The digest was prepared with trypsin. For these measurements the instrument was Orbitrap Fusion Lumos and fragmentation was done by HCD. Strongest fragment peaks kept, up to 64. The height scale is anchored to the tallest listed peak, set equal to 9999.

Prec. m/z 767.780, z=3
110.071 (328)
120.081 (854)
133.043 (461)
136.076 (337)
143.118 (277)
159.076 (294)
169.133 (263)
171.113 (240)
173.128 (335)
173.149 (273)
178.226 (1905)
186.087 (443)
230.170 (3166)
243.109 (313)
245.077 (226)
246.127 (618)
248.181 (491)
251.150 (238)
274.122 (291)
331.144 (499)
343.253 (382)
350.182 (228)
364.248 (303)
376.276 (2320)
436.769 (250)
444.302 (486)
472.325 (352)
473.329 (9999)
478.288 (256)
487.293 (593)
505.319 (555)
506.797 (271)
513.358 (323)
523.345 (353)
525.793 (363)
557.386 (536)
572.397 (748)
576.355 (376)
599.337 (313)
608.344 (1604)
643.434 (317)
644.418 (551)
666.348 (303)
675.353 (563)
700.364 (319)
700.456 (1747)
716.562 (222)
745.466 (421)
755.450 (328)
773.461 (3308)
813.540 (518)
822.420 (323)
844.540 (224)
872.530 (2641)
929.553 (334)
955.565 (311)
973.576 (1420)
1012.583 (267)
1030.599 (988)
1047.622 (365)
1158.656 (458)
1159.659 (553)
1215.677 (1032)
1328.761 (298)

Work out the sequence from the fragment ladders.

In neutral form, the 3+ precursor at m/z 767.780 has a mass of 2300.318 Da.

y-ion series, C-terminus onward, starting at 19.018 (water plus a proton):
y1 376.276: +357.258 = K(+229.16)
y2 473.329: +97.053 = P
y3 572.397: +99.068 = V
y4 643.434: +71.037 = A
y5 700.456: +57.022 = G
y6 813.540: +113.084 = L/I
MH+ exceeds the last y ion by 1487.79, corresponding to a gap (residues unknown)

Series: b; read from: N-terminus; start: a proton (1.007):
b1 343.253: +342.246 = L/I with the terminal +229.16
b2 444.302: +101.049 = T
b3 557.386: +113.084 = L/I
b4 644.418: +87.032 = S
b5 773.461: +129.043 = E
b6 872.530: +99.069 = V
b7 973.576: +101.046 = T
b8 1030.599: +57.023 = G
b9 1158.656: +128.057 = Q
b10 1215.677: +57.021 = G
b11 1328.761: +113.084 = L/I

From b 1328.761, y 813.540 and the neutral mass: 160.03 = C(+57.02)

[TMT6plex]-LTLSEVTGQGLC[Carbamidomethyl]IGAVPK[TMT6plex] is the matched peptide, and its calculated mass is 2300.318 Da. The mass differences alone cannot distinguish L from I.

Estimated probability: 99%
Identified fragments: 133.043 (imm(C(cam))), 143.118 (int. GL-28), 159.076 (int. TG), 171.113 (int. GL), 186.087 (int. GQ), 230.170 (tag ion), 243.109 (int. GQG), 246.127 (int. LC[Carbamidomethyl]-28), 274.122 (int. LC[Carbamidomethyl]), 331.144 (int. GLC[Carbamidomethyl]), 343.253 (b1), 376.276 (y1), 444.302 (b2), 473.329 (y2), 487.293 (y7^2), 557.386 (b3), 572.397 (y3), 643.434 (y4), 644.418 (b4), 700.456 (y5), 745.466 (a5), 755.450 (b5-18), 773.461 (b5), 813.540 (y6), 844.540 (a6), 872.530 (b6), 955.565 (b7-18), 973.576 (b7), 1012.583 (b8-18), 1030.599 (b8), 1158.656 (b9), 1159.659 (b9 iso1), 1215.677 (b10), 1328.761 (b11)